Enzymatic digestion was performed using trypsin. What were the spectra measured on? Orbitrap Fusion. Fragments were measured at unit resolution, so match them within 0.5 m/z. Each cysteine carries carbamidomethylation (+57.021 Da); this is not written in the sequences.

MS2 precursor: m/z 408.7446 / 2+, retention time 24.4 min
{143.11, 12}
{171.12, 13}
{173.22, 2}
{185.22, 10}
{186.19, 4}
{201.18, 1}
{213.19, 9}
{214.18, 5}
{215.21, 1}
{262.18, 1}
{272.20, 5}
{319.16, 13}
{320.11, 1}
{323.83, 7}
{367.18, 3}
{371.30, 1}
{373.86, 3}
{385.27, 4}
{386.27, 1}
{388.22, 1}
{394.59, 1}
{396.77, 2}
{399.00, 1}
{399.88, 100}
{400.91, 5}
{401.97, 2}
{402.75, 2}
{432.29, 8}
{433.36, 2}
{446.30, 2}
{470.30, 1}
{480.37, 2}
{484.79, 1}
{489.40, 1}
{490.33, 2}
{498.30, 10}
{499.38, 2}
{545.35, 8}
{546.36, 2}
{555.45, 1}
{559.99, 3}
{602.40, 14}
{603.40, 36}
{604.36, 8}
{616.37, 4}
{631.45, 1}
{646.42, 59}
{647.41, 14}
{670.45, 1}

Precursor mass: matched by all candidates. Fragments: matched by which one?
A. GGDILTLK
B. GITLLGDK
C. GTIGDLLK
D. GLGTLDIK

Candidate B, GITLLGDK. Matched b and y ion counts: 1 for A, 12 for B, 3 for C and 4 for D.

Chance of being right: 0.99
What each peak is: 319.16 [y3 +GDK] | 432.29 [y4 +L] | 545.35 [y5 +L] | 646.42 [y6 +T] | 323.83 [y6++] | 171.12 [b2 +GI] | 272.20 [b3 +T] | 385.27 [b4 +L] | 498.30 [b5 +L] | 367.18 [b4-H2O] | 480.37 [b5-H2O] | 143.11 [a2] | 399.88 [parent-H2O++] | 386.27 [b4 isotope] | 433.36 [y4 isotope] | 499.38 [b5 isotope] | 546.36 [y5 isotope] | 647.41 [y6 isotope]